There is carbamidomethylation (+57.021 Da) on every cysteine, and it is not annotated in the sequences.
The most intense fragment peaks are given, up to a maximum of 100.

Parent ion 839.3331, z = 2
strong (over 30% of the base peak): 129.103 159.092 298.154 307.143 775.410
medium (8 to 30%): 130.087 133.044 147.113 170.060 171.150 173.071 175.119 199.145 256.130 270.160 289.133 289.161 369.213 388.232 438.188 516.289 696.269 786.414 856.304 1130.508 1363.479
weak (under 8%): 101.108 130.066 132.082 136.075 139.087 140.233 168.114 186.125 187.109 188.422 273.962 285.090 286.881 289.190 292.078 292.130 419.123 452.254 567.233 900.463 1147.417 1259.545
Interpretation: KWSEYQCEEMCK
Match probability: 0.90
Modified residues: only the fixed ones
Intensity explained: 55%
Bonds covered: 8 of 11
Protein match: Ferrochelatase (NCU08291, Q7SA94)
Observed mass: 1676.652 Da
Peaks accounted for: 147.113 [y1]; 307.143 [y2]; 438.188 [y3]; 567.233 [y4]; 696.269 [y5]; 856.304 [y6]; 1147.417 [y8]; 1363.479 [y10]; 129.103 [y1-H2O]; 130.087 [y1-NH3]; 289.133 [y2-H2O]; 298.154 [b2-NH3]; 101.108 [a1]; 419.123 [int. CEE]; 133.044 [immonium C(cam)]; 136.075 [immonium Y]; 159.092 [immonium W]

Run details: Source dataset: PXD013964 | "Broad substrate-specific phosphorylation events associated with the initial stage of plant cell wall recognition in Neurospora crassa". The biological material was derived from Neurospora crassa. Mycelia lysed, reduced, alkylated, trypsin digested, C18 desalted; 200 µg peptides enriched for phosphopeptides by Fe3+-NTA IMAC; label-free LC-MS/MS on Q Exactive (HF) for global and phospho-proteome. The protease here was trypsin.